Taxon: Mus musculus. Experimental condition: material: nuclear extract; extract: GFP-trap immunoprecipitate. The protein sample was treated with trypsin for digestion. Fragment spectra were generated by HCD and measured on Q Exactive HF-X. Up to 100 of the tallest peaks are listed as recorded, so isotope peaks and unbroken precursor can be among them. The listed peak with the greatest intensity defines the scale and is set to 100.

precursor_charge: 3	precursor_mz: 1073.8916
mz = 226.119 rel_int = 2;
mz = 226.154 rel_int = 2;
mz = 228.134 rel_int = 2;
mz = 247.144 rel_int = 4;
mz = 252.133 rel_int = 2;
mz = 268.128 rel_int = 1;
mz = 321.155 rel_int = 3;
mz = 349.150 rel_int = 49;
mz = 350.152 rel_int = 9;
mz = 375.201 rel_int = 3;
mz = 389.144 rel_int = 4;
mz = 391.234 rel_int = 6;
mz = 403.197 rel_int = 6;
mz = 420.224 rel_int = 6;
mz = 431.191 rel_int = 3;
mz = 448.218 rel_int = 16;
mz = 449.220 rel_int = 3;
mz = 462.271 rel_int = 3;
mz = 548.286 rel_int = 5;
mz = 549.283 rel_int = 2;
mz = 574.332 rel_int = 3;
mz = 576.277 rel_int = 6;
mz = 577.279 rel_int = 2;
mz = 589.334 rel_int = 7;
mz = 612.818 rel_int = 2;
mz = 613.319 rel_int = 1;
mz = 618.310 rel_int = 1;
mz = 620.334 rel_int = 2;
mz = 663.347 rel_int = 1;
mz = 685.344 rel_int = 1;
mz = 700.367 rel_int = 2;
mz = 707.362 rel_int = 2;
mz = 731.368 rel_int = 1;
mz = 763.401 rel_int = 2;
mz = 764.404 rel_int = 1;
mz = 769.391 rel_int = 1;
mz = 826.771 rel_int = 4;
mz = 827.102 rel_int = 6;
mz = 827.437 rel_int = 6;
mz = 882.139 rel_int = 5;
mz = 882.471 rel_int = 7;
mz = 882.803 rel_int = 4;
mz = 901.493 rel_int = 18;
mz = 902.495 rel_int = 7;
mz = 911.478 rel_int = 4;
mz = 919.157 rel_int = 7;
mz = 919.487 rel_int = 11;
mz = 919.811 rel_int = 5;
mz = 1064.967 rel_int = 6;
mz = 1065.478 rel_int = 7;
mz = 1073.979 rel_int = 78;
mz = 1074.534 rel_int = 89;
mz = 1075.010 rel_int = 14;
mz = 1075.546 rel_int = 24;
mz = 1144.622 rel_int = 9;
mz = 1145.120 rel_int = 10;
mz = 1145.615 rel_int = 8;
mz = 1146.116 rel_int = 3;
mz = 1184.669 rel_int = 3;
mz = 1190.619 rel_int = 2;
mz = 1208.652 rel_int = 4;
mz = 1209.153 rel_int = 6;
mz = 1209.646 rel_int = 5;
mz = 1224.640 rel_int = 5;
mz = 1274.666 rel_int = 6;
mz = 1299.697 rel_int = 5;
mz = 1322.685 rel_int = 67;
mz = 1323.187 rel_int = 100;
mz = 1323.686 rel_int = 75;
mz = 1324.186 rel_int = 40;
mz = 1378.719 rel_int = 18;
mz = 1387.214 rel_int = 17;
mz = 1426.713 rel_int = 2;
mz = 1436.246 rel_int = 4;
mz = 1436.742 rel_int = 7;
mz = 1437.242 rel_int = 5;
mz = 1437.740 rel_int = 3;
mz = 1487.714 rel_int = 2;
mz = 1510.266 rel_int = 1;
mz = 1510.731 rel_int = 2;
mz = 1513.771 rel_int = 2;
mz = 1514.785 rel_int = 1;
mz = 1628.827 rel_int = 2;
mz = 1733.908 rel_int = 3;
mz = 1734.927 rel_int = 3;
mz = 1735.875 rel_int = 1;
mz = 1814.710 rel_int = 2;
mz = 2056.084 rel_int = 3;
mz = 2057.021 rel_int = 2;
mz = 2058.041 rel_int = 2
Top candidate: SNFVQPMQGEVIRPPLTTPAHTTQPTPFK [good, 90%]
PTMs: none; Formula: C145H227N39O42S; Error: -0.5 ppm; Backbone bonds with an ion: 11 of 28; Organism: Mus musculus
Annotation:
- 226.119: QP internal
- 228.134: VQ internal
- 247.144: FV internal
- 321.155: a3+
- 349.150: b3+
- 350.152: b3+ M+1
- 375.201: FVQ internal
- 391.234: y3+
- 420.224: a4+
- 431.191: b4-NH3+
- 448.218: b4+
- 449.220: b4+ M+1
- 548.286: a5+
- 576.277: b5+
- 577.279: b5+ M+1
- 589.334: y5+
- 612.818: y11++
- 613.319: y11++ M+1
- 663.347: y12++
- 700.367: y6-NH3+
- 901.493: y8-H2O+
- 902.495: y8-H2O+ M+1
- 1144.622: y21++
- 1145.120: y21++ M+1
- 1145.615: y21++ M+2
- 1146.116: y21++ M+3
- 1208.652: y22++
- 1209.153: y22++ M+1
- 1209.646: y22++ M+2
- 1224.640: y11+
- 1322.685: y24++
- 1323.187: y24++ M+1
- 1323.686: y24++ M+2
- 1324.186: y24++ M+3
- 1426.713: y13+
- 1436.246: y26++
- 1436.742: y26++ M+1
- 1437.242: y26++ M+2
- 1437.740: y26++ M+3
- 1733.908: y16+